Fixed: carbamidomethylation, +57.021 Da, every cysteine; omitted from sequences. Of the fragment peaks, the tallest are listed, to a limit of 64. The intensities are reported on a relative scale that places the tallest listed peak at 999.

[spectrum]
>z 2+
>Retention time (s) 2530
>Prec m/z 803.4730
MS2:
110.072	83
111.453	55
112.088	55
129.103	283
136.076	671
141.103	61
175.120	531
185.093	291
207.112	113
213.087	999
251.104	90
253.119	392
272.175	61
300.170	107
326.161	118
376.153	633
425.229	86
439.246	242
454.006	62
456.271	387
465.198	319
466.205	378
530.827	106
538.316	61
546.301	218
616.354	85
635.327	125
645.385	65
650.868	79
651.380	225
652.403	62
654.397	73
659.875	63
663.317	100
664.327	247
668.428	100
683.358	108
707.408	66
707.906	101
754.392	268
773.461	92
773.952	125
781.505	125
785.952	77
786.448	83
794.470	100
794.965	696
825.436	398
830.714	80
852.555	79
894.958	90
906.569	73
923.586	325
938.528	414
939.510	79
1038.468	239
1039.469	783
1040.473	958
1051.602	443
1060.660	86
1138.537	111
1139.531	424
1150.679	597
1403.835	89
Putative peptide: (carb)-AGKRVLIAAHGNSLR - 0.99
Modifications: carbamylation on the N-terminus
Elemental formula: C68H120N26O19
Monoisotopic mass: 1604.9223 Da
Explained intensity: 42%
Bonds covered: 11 of 14
From protein: Phosphoglycerate mutase 2 (PGAM2, P15259)
Position in protein: 177-191
Neutral mass: 1604.931 Da
Labelled peaks:
immonium H: 110.072
immonium R-NH3: 112.088
y1: 175.120
a3: 272.175
b3: 300.170
b4-NH3: 439.246
b4: 456.271
b10++: 530.827
b5-NH3: 538.316
y5: 546.301
b12++: 616.354
y12-NH3++: 645.385
b13-H2O++: 650.868
b13++: 659.875
b6: 668.428
y6: 683.358
b14-H2O++: 707.408
b14-NH3++: 707.906
y7: 754.392
b7: 781.505
p-H2O++: 794.470
p-NH3++: 794.965
y8: 825.436
b8: 852.555
b9-NH3: 906.569
b9: 923.586
y9: 938.528
y10: 1051.602
b10: 1060.660
y11: 1150.679

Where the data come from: The sample analysed here came from Homo sapiens. Digestion protease: trypsin. How were the ions fragmented? By HCD.